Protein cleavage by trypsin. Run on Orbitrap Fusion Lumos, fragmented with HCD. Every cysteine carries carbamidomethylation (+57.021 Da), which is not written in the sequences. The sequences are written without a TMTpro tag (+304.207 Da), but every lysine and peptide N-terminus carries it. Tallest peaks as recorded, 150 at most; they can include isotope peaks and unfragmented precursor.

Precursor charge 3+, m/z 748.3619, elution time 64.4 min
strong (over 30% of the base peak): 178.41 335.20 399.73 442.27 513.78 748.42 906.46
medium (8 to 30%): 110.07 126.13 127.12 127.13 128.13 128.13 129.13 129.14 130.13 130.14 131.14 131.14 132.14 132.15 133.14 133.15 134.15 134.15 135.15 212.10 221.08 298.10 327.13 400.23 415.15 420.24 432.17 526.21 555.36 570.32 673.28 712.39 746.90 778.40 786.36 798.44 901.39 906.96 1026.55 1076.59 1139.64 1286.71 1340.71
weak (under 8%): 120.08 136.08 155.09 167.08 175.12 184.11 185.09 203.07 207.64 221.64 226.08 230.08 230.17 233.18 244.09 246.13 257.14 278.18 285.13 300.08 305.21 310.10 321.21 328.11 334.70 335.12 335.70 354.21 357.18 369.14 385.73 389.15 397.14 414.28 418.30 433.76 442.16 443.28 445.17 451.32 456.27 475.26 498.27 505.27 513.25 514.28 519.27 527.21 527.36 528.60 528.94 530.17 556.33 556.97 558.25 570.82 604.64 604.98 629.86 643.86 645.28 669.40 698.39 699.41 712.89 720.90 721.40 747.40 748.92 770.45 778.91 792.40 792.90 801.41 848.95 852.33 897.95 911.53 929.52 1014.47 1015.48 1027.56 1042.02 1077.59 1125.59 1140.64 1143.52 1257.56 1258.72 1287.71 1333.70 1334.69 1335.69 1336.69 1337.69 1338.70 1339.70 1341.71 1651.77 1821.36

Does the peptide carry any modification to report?
No, there is none to report.

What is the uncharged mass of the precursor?
By the relation M = (m/z − 1.00728) × 3, M is 2242.064 Da.

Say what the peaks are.
110.07	immonium H
120.08	immonium F
126.13	reporter ion
127.12	reporter ion
127.13	reporter ion
128.13	reporter ion
128.13	reporter ion
129.13	reporter ion
129.14	reporter ion
130.13	reporter ion
130.14	reporter ion
131.14	reporter ion
131.14	reporter ion
132.14	reporter ion
132.15	reporter ion
133.14	reporter ion
133.15	reporter ion
134.15	reporter ion
134.15	reporter ion
135.15	reporter ion
184.11	int(PN-CO)
203.07	y2-H2O+
212.10	int(PN)
221.08	y2+
221.64	b1++
226.08	int(NE-H2O)
230.08	int(ND)
244.09	int(NE)
257.14	int(FH-CO)
278.18	b2++
285.13	int(FH)
298.10	int(HC)
305.21	cleaved tag
327.13	int(DPN)
335.12	y3+
335.20	b3++
357.18	int(LNE)
389.15	int(CID)
399.73	b4++
400.23	b4++ iso1
414.28	a1+
415.15	y4-NH3+
432.17	y4+
442.16	int(DPND)
442.27	b1+
443.28	b1+ iso1
445.17	int(FHC)
456.27	b5++
505.27	b6-NH3++
513.25	int(DLFH)
513.78	b6++
514.28	b6++ iso1
526.21	int(HCID)
527.21	int(HCID) iso1
527.36	a2+
530.17	y5-NH3+
555.36	b2+
558.25	int(LFHC)
570.32	b7++
570.82	b7++ iso1
643.86	b8++
669.40	b3+
712.39	b9++
712.89	b9++ iso1
770.45	a4+
792.40	b10++
792.90	b10++ iso1
798.44	b4+
848.95	b11++
897.95	b12-NH3++
906.46	b12++
906.96	b12++ iso1
911.53	b5+
1026.55	b6+
1027.56	b6+ iso1
1139.64	b7+
1140.64	b7+ iso1
1258.72	a8+
1286.71	b8+
1287.71	b8+ iso1

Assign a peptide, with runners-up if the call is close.
HLNEIDLFHCIDPNDS
Assignment confidence: secure, 99%
Also possible: n/a

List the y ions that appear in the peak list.
y2, y3 and y4.

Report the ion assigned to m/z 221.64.
At m/z 221.64: b1++, corresponding to the first residue (H), charge 2+.